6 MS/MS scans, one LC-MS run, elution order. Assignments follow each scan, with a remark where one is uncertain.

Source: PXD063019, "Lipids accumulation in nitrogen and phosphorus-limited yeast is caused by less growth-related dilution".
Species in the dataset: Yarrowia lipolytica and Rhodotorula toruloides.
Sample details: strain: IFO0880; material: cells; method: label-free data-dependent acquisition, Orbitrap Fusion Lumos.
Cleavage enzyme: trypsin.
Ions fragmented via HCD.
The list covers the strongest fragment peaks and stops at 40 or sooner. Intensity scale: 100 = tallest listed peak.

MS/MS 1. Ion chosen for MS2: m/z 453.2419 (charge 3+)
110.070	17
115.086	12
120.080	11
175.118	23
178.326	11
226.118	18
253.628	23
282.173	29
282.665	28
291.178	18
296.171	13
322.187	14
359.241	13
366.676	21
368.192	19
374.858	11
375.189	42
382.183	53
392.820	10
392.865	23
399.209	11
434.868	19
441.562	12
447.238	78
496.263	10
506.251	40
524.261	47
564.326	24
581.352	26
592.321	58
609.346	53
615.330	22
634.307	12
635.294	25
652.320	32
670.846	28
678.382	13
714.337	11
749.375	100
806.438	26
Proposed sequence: QNRPIPQW[+15.9949]FR [probable, 90%]
Molecular formula: C62H92N20O15
Annotation:
749.375	y5
447.238	precursor-18(3+)
592.321	b5-17
382.183	b3-17
609.346	b5
524.261	y3
375.189	y5(2+)
506.251	y3-18
652.320	y4
581.352	a5
635.294	y4-17
175.118	y1
615.330	y9(2+)
366.676	y5-17(2+)
226.118	internal-PQ
322.187	y2
296.171	b5-18(2+)
634.307	y4-18
120.080	imm F
399.209	b3
496.263	b4

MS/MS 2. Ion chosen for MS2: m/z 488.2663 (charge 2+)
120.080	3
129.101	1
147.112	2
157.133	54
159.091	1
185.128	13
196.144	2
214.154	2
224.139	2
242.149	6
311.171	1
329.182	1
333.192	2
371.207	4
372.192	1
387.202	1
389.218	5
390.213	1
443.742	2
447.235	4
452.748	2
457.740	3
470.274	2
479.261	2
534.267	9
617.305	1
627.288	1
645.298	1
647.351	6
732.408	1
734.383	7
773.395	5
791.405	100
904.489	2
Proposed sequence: AIGSLSGGWK [secure, 99%]
Molecular formula: C44H70N12O13
Termini: one end was not made by the enzyme
Annotation:
791.405	y8
157.133	a2
185.128	b2
534.267	y5
734.383	y7
647.351	y6
242.149	b3
773.395	y8-18
447.235	y4
224.139	b3-18
214.154	a3
333.192	y2
452.748	y9(2+)
147.112	y1
443.742	y9-18(2+)
479.261	precursor-18(2+)
904.489	y9
329.182	b4
390.213	y3
311.171	b4-18
129.101	y1-18
159.091	imm W
387.202	y8-18(2+)

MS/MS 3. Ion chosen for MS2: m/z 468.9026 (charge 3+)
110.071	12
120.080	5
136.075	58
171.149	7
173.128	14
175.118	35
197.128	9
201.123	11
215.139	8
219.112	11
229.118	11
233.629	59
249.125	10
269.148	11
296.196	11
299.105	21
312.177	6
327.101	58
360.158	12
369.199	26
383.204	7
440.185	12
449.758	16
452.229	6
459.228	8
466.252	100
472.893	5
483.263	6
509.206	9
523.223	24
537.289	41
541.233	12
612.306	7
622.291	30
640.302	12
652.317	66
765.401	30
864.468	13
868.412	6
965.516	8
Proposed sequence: YM[+31.9898]ITVIDAPGHR [probable, 85%]
Molecular formula: C61H97N17O19S
Annotation:
466.252	y4
652.317	y6
233.629	y4(2+)
327.101	b2
136.075	imm Y
537.289	y5
175.118	y1
765.401	y7
622.291	b5-18
369.199	y3
523.223	b4-18
299.105	a2
173.128	internal-TV-28
864.468	y8
640.302	b5
440.185	b3
110.071	imm H
541.233	b4
269.148	y5(2+)
201.123	internal-TV
229.118	internal-ID
197.128	internal-IT-18
215.139	internal-IT
965.516	y9
383.204	y7(2+)
612.306	a5
868.412	b7
483.263	y9(2+)
312.177	y2

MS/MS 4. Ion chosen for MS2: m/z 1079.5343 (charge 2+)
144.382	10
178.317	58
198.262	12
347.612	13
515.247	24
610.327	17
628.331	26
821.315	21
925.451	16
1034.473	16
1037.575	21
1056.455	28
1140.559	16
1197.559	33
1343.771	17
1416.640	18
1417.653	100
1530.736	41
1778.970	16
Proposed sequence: NDTLALIGYGSQGH[+15.9949]GQGLNAR [outside chance, 35%]
Annotation:
1417.653	y14
1530.736	y15
1197.559	y12
628.331	b6
515.247	b5
610.327	b6-18
925.451	y9
1140.559	y11

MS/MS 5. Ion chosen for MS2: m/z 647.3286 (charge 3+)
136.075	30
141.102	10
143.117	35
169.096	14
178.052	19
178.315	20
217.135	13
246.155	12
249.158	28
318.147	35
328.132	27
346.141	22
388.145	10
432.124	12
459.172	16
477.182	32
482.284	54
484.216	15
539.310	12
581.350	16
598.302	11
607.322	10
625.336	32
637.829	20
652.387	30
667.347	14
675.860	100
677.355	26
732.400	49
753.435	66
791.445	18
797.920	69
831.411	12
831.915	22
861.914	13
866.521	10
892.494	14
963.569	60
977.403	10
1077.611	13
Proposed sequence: C[+125.0477]VM[+15.9949]ITGDNPLTAVHVAR as its M+2 isotope [secure, 99%]
Molecular formula: C82H136N24O26S2
Annotation:
675.860	y13(2+)
753.435	y7
963.569	y9
482.284	y4
732.400	y14(2+)
625.336	y12(2+)
652.387	y6
328.132	b2
581.350	y5
667.347	y13-17(2+)
1077.611	y10
539.310	y10(2+)
246.155	y2
388.145	internal-TGDN
866.521	y8

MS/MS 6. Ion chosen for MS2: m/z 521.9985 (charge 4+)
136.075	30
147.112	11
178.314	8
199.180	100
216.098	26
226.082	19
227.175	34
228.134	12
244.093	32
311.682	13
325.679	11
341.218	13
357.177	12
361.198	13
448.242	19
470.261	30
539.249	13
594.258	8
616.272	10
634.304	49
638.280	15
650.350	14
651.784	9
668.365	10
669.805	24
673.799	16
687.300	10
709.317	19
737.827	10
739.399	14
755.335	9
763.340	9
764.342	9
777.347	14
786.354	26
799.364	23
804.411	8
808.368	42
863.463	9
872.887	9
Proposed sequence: unidentified